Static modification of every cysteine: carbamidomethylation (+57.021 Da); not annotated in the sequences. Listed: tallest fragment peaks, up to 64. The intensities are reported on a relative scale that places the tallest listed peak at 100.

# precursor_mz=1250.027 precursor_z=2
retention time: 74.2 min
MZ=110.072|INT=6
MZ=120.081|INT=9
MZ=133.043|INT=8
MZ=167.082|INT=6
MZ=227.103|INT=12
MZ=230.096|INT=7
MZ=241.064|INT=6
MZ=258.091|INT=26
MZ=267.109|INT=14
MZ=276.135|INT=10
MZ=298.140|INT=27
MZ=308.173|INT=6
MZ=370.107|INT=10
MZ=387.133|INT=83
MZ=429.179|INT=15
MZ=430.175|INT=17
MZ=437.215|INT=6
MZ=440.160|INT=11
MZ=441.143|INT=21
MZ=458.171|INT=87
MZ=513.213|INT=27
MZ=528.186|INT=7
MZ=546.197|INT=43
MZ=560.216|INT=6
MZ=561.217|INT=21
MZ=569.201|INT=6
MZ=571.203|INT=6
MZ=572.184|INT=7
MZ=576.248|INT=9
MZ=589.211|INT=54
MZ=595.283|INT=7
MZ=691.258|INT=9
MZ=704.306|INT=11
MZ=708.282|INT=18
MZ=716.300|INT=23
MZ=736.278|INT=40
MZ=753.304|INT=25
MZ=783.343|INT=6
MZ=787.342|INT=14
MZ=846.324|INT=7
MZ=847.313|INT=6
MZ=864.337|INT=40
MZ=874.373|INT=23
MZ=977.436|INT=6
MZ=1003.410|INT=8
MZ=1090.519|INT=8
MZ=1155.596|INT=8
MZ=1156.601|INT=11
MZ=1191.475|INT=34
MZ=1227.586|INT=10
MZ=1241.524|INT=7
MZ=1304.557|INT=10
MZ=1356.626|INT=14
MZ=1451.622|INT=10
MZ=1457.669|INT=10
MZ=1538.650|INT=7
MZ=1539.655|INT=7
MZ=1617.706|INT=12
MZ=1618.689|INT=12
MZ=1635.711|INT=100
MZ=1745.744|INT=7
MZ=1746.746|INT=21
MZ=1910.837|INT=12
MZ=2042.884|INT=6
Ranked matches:
- CPEAMFQPSFLGMESAGIHETC, 99%
Theoretical neutral mass: 2498.0375 Da
Share of listed intensity explained: 80%
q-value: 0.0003
Protein match: Actin, cytoplasmic-like (LOC116301916, A0A6P8IJM9)
Residues: 258-279
Precursor neutral mass: 2498.039 Da
Termini: one end was not made by the enzyme
Stretches of unproven order: C1-P2, G12-M13, G17-I18, H19-C22
Marked peaks: 546.197 -> y4 | 716.300 -> y6 | 787.342 -> y7 | 874.373 -> y8 | 1003.410 -> y9 | 1191.475 -> y11 | 1304.557 -> y12 | 1451.622 -> y13 | 1538.650 -> y14 | 1635.711 -> y15 | 1910.837 -> y17 | 258.091 -> b2 | 387.133 -> b3 | 458.171 -> b4 | 589.211 -> b5 | 736.278 -> b6 | 864.337 -> b7 | 528.186 -> y4-H2O | 1617.706 -> y15-H2O | 1745.744 -> y16-H2O | 1746.746 -> y16-NH3 | 440.160 -> b4-H2O | 571.203 -> b5-H2O | 846.324 -> b7-H2O | 847.313 -> b7-NH3 | 133.043 -> a1 | 230.096 -> a2 | 430.175 -> a4 | 561.217 -> a5 | 708.282 -> a6 | 1241.524 -> prec-NH3²⁺ | 227.103 -> internal PE | 267.109 -> internal HE | 276.135 -> internal FQ | 298.140 -> internal PEA | 308.173 -> internal GIH | 429.179 -> internal PEAM | 437.215 -> internal GIHE | 576.248 -> internal PEAMF | 704.306 -> internal PEAMFQ | 110.072 -> Imm-H | 120.081 -> Imm-F | 1539.655 -> y14+i

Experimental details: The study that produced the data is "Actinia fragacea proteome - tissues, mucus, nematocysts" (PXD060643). Sampled organism(s): Actinia fragacea. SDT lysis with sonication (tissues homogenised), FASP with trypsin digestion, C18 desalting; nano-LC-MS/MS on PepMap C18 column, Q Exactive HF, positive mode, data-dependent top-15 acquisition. Sample details: extract: SDT buffer protein extract, trypsin digest. The proteins were cleaved with trypsin. The instrument was Q Exactive HF, and the fragmentation method was HCD.